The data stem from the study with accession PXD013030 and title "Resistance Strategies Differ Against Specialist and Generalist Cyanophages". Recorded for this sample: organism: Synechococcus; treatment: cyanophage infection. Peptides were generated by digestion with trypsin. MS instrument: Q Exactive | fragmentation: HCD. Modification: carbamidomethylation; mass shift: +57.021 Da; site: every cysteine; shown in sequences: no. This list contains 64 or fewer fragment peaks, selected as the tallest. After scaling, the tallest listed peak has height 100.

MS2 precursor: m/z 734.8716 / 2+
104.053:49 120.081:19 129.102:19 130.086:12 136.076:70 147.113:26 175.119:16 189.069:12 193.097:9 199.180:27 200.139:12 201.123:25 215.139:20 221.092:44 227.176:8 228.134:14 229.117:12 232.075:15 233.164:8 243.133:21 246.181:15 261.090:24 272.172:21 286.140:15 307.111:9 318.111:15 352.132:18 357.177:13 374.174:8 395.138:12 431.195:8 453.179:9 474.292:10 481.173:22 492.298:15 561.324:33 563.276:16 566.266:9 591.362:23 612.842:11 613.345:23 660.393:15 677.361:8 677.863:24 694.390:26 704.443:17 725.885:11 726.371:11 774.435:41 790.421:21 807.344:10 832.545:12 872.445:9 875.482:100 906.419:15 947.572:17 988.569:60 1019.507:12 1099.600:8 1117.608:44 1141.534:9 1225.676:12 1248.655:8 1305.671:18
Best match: YGMELTNVSDIVK (99%)
Precursor mass error: +0.5 ppm
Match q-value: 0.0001
Neutral mass: 1467.729 Da
Order not shown by the fragments: D10-I11
Identified fragments: 104.053 imm(M) | 129.102 y1-H2O | 130.086 y1-NH3 | 136.076 imm(Y) | 147.113 y1 | 189.069 internal GM | 193.097 a2 | 201.123 internal DI-CO | 215.139 internal LT | 221.092 b2 | 229.117 internal DI | 243.133 internal EL | 246.181 y2 | 261.090 internal ME | 318.111 internal GME | 352.132 b3 | 374.174 internal MEL | 431.195 internal GMEL | 453.179 a4 | 474.292 y4 | 481.173 b4 | 561.324 y5 | 660.393 y6 | 774.435 y7 | 875.482 y8 | 988.569 y9 | 1099.600 y10-H2O | 1117.608 y10 | 1248.655 y11 | 1305.671 y12